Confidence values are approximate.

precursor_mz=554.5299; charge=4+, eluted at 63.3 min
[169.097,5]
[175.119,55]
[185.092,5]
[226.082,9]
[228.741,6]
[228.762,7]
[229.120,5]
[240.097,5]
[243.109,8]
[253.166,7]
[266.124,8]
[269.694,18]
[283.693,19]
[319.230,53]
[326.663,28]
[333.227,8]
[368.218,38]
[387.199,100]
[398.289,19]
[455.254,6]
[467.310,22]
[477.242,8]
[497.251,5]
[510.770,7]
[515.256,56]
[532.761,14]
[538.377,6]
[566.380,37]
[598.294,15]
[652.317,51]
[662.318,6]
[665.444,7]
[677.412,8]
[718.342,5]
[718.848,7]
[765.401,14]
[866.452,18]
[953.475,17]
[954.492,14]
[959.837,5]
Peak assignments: [(175.119, "y1"), (387.199, "y3"), (515.256, "y4"), (652.317, "y5"), (326.663, "y5^2+"), (765.401, "y6"), (866.452, "y7"), (953.475, "y8"), (477.242, "y8^2+"), (598.294, "y10^2+"), (662.318, "y11^2+"), (398.289, "b3"), (510.770, "b8^2+"), (497.251, "y4-H2O"), (532.761, "y9-NH3^2+"), (718.342, "y12-NH3^2+"), (253.166, "b2-NH3"), (467.310, "b4-H3PO4"), (566.380, "b5-H3PO4"), (283.693, "b5-H3PO4^2+"), (665.444, "b6-H3PO4"), (333.227, "b6-H3PO4^2+"), (954.492, "b16-H2O^2+"), (229.120, "internal VE"), (243.109, "internal QN"), (266.124, "internal HQ"), (718.848, "y12-NH3^2+ isotope")]
Possible peptides:
- IRKS(ph)VVEQNQSTIHQPDR (confidence 0.99)
Formula: C89H152N31O33P
Monoisotopic mass: 2214.0906 Da
Precursor mass error: -0.1 ppm
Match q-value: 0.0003
Observed mass: 2214.090 Da

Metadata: The sample was taken from Caenorhabditis elegans. Young adult worms sonicated in PTS buffer; biotinylated proteins enriched on streptavidin agarose; reduced, alkylated, trypsin digested, detergent removed, C18 desalted. The sample: material: whole animals, neuronal proteins labelled by TurboID; genotype: pan-neuronal pkc-1(A160E) gain of function; pan-neuronal TurboID; time: young adult; extract: streptavidin-enriched proteins, phosphopeptides. The enzyme used for digestion was trypsin. Instrument: Q Exactive HF; fragmentation: HCD.